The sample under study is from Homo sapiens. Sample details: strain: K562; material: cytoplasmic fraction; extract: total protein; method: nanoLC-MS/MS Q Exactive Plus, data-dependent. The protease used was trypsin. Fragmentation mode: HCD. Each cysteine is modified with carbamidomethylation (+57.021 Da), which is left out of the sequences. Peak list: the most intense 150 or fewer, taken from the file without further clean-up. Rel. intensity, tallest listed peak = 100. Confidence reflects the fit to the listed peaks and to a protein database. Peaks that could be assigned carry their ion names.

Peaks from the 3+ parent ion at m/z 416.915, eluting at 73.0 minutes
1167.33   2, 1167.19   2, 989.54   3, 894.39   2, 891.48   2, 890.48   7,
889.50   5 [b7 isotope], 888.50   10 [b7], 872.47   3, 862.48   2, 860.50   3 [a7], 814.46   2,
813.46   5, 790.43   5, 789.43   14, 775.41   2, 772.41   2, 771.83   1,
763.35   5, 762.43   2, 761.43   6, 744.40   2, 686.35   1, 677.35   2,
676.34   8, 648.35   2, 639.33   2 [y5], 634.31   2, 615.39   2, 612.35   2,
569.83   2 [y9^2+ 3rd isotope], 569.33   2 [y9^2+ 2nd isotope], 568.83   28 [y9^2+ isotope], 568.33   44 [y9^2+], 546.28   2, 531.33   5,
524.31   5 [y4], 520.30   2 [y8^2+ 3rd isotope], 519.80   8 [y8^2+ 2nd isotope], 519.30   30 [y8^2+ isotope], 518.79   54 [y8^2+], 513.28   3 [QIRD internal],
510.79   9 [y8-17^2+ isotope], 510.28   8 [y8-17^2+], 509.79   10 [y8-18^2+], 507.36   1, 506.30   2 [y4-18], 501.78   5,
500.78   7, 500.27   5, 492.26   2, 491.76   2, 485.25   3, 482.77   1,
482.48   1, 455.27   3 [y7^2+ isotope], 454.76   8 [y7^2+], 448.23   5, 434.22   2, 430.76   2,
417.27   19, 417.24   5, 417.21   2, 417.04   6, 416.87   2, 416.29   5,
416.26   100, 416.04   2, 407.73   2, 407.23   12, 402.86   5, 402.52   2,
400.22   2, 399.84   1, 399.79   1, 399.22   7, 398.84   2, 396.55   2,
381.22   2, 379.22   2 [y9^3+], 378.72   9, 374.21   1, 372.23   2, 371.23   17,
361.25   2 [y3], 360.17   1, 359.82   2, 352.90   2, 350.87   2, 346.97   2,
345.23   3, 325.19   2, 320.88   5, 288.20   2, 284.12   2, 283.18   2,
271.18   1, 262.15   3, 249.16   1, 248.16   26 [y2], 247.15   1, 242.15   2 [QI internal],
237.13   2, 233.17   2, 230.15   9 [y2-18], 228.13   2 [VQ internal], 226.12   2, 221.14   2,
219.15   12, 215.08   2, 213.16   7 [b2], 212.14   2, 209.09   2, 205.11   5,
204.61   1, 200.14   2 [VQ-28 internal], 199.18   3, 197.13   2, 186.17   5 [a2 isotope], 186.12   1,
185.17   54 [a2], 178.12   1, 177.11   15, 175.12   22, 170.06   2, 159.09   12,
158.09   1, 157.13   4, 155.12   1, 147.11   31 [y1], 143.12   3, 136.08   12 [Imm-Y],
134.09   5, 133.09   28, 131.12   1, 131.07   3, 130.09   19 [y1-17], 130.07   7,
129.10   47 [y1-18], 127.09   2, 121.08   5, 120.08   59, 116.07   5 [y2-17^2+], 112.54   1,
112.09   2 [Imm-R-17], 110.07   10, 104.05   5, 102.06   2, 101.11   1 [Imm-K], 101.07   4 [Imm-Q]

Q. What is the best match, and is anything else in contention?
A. LVQIRDYITK - 0.99